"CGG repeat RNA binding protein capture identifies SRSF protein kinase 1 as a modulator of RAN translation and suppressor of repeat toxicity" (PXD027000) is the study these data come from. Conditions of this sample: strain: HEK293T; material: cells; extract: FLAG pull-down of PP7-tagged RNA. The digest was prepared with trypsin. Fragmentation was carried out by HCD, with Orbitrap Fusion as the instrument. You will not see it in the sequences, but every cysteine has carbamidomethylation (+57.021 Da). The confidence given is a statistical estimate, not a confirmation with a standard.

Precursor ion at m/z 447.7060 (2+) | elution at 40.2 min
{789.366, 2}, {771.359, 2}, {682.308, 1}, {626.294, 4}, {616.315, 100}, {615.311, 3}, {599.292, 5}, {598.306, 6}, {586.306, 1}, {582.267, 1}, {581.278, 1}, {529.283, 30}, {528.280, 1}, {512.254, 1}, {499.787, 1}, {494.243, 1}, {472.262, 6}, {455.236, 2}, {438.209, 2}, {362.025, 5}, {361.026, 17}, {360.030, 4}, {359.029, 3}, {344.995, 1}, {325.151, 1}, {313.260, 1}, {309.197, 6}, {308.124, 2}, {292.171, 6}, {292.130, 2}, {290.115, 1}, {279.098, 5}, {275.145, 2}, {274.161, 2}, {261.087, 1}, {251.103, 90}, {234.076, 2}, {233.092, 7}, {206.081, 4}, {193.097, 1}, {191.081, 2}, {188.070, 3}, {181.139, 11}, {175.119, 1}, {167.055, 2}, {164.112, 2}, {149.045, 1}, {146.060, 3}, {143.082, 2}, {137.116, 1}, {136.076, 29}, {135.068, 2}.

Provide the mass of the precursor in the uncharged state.
893.397 Da, i.e. (m/z − 1.00728) × 2.

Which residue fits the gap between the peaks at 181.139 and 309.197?
Observed difference: 128.058. Matching residue: glutamine (Q). Residue mass: 128.059.

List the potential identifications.
DYSGYQR[Label:13C(6)] (99%)

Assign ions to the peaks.
136.076 → immonium Y
164.112 → y1-NH3
181.139 → y1
251.103 → a2
261.087 → b2-H2O
279.098 → b2
290.115 → int YSG-H2O
292.130 → int YQ
292.171 → y2-NH3
308.124 → int YSG
309.197 → y2
455.236 → y3-NH3
472.262 → y3
512.254 → y4-NH3
529.283 → y4
598.306 → y5-H2O
599.292 → y5-NH3
616.315 → y5

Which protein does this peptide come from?
Caprin-1 (CAPRIN1, Q14444), residues 661 to 667.